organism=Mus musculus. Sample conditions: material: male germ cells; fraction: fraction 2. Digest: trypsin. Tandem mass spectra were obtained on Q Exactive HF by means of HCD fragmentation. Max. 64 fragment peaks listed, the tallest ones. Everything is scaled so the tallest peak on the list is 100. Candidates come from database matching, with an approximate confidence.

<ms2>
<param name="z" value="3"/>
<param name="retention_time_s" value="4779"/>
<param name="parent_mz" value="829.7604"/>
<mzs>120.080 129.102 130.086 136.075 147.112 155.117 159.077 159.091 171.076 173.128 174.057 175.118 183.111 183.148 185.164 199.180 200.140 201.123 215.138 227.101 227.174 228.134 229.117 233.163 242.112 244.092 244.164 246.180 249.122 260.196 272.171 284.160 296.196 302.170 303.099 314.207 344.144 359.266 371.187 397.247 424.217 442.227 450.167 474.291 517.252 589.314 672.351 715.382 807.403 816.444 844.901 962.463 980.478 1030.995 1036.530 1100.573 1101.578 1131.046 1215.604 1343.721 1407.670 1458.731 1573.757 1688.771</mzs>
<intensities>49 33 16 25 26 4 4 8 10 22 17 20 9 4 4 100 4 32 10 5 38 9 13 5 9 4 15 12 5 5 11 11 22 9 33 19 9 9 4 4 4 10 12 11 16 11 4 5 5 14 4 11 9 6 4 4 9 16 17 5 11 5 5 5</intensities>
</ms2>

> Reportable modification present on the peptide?
Yes, namely deamidation on N11.

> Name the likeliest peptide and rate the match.
LISLTSALDDN[+0.9840]KDGNINIDDLVK
Certainty: confident, 98%

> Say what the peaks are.
147.11 -> y1 | 246.18 -> y2 | 359.27 -> y3 | 474.29 -> y4 | 589.31 -> y5 | 816.44 -> y7 | 1100.57 -> y10 | 1215.60 -> y11 | 1343.72 -> y12 | 672.35 -> y12^2+ | 1458.73 -> y13 | 1573.76 -> y14 | 1688.77 -> y15 | 844.90 -> y15^2+ | 980.48 -> y18^2+ | 1031.00 -> y19^2+ | 1131.05 -> y21^2+ | 227.17 -> b2 | 314.21 -> b3 | 129.10 -> y1-H2O | 130.09 -> y1-NH3 | 296.20 -> b3-H2O | 199.18 -> a2 | 159.08 -> internal SA | 173.13 -> internal IS-CO | 183.11 -> internal IS-H2O | 200.14 -> internal NI-CO | 201.12 -> internal IS | 215.14 -> internal LT | 228.13 -> internal NI | 229.12 -> internal LD | 284.16 -> internal SLT-H2O | 302.17 -> internal SLT | 344.14 -> internal LDD

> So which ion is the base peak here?
Peak m/z 199.180 -> a2: the first 2 residues (LI), charge 1+, minus CO.

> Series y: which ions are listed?
y1, y2, y3, y4, y5, y7, y10, y11, y12, y13, y14, y15, y18, y19 and y21.

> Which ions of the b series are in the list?
b2 and b3.